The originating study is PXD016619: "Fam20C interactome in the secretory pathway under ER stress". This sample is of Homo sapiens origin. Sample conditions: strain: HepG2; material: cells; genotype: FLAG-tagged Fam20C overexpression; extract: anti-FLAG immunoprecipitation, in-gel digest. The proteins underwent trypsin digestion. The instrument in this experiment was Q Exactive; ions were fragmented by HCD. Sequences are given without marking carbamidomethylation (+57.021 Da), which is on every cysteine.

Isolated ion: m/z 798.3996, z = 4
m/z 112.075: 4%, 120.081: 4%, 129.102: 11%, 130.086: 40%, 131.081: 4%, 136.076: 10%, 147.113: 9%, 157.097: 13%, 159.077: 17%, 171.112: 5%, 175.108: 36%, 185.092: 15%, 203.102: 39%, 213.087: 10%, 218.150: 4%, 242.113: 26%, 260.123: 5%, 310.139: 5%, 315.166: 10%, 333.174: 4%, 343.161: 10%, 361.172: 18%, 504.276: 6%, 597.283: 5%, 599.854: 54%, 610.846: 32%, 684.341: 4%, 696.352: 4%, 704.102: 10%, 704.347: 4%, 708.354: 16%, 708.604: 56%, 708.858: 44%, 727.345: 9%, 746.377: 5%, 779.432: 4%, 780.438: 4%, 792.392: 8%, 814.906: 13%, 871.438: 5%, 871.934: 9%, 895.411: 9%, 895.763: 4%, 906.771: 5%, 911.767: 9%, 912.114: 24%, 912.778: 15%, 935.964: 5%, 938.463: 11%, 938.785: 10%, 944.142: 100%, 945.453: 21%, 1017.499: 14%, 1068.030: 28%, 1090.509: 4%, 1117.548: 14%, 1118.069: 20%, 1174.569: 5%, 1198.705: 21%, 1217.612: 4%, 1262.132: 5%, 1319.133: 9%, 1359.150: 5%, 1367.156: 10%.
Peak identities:
120.08: immonium F
129.10: y1-H2O
130.09: y1-NH3
131.08: int TG-CO
136.08: immonium Y
147.11: y1
159.08: int TG
175.11: a2
185.09: b2-H2O
203.10: b2
213.09: int PD
218.15: y2
242.11: b3-H2O
260.12: b3
310.14: int PPD
333.17: a4
343.16: b4-H2O
361.17: b4
504.28: y5
597.28: int PPDSSL
746.38: y13++
779.43: y7
814.91: y14++
871.44: y15++
871.93: y15++ isotope
911.77: y24+++
935.96: y16++
944.14: y25+++
1017.50: y17++
1068.03: y18++
1117.55: y19++
1217.61: y21++
1367.16: y24++
Proposed peptides:
  TTGTPPDSSLVTYELHSRPEQDKFSQAAK 0.99
Intensity explained: 53% | Cleavages seen: 16 of 28 | Protein: Dynactin subunit 2 (DCTN2, Q13561) | Species: Homo sapiens | Measured neutral mass: 3189.569 Da